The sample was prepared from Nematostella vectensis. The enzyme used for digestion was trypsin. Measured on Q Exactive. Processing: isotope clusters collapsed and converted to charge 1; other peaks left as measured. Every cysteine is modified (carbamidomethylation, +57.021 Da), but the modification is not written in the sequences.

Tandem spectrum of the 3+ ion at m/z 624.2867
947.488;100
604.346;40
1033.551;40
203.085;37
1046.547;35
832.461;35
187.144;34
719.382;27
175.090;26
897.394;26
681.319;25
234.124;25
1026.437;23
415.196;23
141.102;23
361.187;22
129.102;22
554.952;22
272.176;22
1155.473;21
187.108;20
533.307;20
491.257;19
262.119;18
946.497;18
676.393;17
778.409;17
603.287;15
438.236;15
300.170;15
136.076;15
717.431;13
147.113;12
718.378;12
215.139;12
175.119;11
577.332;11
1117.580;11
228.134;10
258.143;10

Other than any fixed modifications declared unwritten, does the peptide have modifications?
No modifications to list.

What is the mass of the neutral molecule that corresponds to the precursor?
1869.838 Da, found by subtracting 1.00728 from the m/z and multiplying the difference by 3.

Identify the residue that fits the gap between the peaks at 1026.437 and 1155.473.
Observed 129.036, residue mass 129.043, matched to glutamate (E).

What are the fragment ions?
y1 +K at 147.113, y3 +YQ at 438.236, y5 +NE at 681.319, y7 +SE at 897.394, y8 +E at 1026.437, y9 +E at 1155.473, b2 +NF at 262.119, b3 +V at 361.187, b5 +QN at 603.287, y1-H2O at 129.102, y2-NH3 at 258.143, a2 at 234.124, immonium Y at 136.076

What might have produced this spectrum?
NFVQNIEESENEYQK
Confidence: high, 99%